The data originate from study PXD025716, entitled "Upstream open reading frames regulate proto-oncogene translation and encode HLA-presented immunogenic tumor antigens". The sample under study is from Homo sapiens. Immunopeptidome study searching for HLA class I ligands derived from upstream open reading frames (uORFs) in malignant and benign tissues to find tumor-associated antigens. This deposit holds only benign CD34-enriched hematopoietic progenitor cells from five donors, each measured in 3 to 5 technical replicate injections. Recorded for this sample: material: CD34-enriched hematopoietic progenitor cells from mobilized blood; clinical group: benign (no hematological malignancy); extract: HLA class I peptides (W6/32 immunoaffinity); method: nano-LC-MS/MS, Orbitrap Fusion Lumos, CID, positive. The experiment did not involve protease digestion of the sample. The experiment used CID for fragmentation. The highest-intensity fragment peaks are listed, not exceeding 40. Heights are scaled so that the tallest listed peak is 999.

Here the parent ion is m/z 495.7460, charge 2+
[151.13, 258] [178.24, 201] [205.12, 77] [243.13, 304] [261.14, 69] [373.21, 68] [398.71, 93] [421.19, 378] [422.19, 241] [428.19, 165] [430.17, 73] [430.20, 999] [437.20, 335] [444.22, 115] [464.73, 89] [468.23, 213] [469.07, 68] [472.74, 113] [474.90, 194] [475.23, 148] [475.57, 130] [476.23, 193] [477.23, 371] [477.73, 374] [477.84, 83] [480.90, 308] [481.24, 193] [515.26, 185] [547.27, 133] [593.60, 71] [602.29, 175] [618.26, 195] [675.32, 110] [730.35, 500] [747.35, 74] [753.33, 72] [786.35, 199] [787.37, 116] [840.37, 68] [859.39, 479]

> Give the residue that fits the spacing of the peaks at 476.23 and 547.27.
That is a gap of 71.04, so it matches alanine (A) (residue mass 71.04).

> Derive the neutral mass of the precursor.
989.477 Da, found by subtracting 1.00728 from the m/z and multiplying the difference by 2.

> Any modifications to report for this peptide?
No, nothing to report.

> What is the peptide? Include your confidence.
{"SRAEASQEL": "98%"}

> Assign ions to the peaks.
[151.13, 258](?) [178.24, 201](?) [205.12, 77](?) [243.13, 304](y2-H2O) [261.14, 69](y2) [373.21, 68](?) [398.71, 93](?) [421.19, 378](b8-H2O(2+)) [422.19, 241](?) [428.19, 165](?) [430.17, 73](?) [430.20, 999](b8(2+)) [437.20, 335](?) [444.22, 115](b4) [464.73, 89](?) [468.23, 213](?) [469.07, 68](?) [472.74, 113](?) [474.90, 194](?) [475.23, 148](?) [475.57, 130](?) [476.23, 193](y4) [477.23, 371](?) [477.73, 374](?) [477.84, 83](?) [480.90, 308](?) [481.24, 193](?) [515.26, 185](b5) [547.27, 133](y5) [593.60, 71](?) [602.29, 175](b6) [618.26, 195](?) [675.32, 110](?) [730.35, 500](b7) [747.35, 74](y7) [753.33, 72](?) [786.35, 199](?) [787.37, 116](?) [840.37, 68](?) [859.39, 479](b8)

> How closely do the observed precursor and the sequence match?
Calculation gives m/z 495.7462, hence an error of -0.3 ppm.

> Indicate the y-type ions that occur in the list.
y2, y4, y5 and y7.